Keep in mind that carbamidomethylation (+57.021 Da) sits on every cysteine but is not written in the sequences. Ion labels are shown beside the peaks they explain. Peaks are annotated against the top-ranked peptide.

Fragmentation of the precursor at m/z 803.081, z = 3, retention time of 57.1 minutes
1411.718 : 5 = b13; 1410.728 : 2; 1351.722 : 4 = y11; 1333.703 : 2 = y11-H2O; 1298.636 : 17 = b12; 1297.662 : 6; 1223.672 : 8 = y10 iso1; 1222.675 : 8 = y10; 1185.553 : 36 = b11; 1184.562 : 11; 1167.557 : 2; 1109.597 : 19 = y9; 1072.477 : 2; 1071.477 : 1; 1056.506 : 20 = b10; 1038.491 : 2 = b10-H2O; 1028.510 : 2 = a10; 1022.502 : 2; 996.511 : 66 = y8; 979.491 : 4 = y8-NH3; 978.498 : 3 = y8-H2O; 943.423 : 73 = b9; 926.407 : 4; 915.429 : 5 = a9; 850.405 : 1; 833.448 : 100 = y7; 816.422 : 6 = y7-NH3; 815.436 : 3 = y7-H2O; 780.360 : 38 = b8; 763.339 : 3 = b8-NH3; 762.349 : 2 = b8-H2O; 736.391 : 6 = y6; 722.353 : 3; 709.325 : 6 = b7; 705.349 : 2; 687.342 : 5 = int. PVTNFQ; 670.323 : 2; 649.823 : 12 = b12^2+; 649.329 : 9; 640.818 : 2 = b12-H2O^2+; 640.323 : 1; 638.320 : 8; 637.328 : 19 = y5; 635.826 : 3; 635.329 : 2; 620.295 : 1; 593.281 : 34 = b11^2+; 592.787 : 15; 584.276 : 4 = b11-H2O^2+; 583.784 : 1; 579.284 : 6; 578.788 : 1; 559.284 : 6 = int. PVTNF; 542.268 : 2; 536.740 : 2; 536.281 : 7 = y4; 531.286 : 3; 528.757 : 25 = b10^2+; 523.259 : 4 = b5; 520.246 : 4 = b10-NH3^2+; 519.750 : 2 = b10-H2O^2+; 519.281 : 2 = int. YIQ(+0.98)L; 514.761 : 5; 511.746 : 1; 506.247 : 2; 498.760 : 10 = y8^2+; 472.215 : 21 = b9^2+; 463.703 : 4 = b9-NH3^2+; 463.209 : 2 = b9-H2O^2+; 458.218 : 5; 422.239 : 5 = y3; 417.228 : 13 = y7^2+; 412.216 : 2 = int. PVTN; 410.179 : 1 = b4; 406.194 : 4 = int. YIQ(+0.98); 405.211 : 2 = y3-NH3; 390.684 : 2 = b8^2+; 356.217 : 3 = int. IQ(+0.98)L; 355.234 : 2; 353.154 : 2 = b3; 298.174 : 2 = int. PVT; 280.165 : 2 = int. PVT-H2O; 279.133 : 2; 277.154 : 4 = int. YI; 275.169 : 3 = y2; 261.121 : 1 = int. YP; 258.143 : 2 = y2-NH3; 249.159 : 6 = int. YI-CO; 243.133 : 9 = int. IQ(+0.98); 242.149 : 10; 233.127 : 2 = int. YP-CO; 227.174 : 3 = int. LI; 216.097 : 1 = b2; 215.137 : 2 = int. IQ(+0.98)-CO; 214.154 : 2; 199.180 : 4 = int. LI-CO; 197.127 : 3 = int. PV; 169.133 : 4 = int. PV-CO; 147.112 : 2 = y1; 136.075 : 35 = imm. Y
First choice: NTHGIDAAYIQ(+0.98)LIYPVTNFQK
Est. probability: 0.98
Protein: Interleukin-1 receptor type 1 (IL1R1, P14778)
Species: Homo sapiens
Measured neutral mass: 2406.221 Da
Order not fixed by the main ion series: N1-T2, D6-A7

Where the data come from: In terms of species, the sample is from Homo sapiens. Protein cleavage by trypsin. Fragmentation | HCD.